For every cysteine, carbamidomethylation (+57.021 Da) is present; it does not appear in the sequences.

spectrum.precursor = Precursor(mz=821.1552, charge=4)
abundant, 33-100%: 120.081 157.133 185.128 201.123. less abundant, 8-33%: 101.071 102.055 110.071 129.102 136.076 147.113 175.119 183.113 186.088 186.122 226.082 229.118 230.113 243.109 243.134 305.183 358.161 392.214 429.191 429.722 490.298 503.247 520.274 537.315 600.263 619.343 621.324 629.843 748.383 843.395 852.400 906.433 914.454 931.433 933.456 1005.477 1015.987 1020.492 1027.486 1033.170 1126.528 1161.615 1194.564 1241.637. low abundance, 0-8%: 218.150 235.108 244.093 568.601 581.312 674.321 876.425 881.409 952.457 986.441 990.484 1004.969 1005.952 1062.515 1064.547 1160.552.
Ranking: {"ALEDLVDFKELFSAPGHTEESM[Oxidation]TIDKNTK": 0.90}
PTMs: oxidation on M22 | Formula: C143H225N35O51S | Monoisotopic mass: 3280.5809 Da | Error: +3.3 ppm | Protein match: Proliferation marker protein Ki-67 (MKI67, P46013) | Protein's organism: Homo sapiens
Fragment matches: y1 (147.11) | y4 (490.30) | y15(2+) (852.40) | y15(3+) (568.60) | y17(2+) (931.43) | y18(2+) (1004.97) | b2 (185.13) | y1-18 (129.10) | y15-18(2+) (843.40) | a2 (157.13) | int(LED) (358.16) | E immonium (102.06) | H immonium (110.07) | F immonium (120.08) | y18(2+) isotope (1005.48)

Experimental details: Derived from Homo sapiens. Experimental condition: strain: primary erythroid progenitor (CFU-E) cells; material: whole cell lysate; clinical group: healthy donor; treatment: unstimulated, growth factor deprived; method: label-free LC-MS/MS, Q Exactive. Proteins were proteolysed with trypsin. MS2 fragmentation method: HCD.